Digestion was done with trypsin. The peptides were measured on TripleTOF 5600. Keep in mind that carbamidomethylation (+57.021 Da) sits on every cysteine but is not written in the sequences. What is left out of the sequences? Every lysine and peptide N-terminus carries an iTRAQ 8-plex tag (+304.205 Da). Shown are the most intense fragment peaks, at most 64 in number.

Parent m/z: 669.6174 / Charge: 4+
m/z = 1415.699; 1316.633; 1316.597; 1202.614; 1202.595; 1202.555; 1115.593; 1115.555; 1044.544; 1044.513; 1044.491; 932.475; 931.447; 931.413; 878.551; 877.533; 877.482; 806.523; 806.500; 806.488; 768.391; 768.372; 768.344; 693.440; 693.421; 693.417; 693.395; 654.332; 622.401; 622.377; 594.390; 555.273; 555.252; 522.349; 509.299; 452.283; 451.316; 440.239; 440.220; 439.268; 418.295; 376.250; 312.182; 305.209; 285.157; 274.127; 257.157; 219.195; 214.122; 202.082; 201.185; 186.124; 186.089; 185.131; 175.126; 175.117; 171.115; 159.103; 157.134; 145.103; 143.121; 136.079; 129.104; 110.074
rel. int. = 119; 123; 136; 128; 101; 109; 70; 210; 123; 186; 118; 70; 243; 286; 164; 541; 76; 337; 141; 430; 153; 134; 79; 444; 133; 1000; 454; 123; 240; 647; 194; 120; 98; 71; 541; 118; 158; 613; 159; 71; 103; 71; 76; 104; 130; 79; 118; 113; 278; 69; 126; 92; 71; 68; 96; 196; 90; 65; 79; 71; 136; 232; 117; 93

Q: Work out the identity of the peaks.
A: 175.117 = y1; 312.182 = y2; 440.239 = y4; 555.273 = y5; 654.332 = y6; 768.372 = y7; 931.447 = y8; 1044.513 = y9; 1115.555 = y10; 1202.595 = y11; 1316.633 = y12; 1415.699 = y13; 452.283 = b1; 509.299 = b2; 622.377 = b3; 693.421 = b4; 806.500 = b5; 877.533 = b6; 594.390 = a3; 202.082 = int. NS; 285.157 = int. VAGG; 110.074 = imm H; 136.079 = imm Y

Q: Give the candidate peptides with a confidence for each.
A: FGLALAVAGGVVNSALYNVDAGHR
Confidence in the match: very strong

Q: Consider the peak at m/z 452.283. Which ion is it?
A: It is b1 at m/z 452.283: the first residue (F), charge 1+.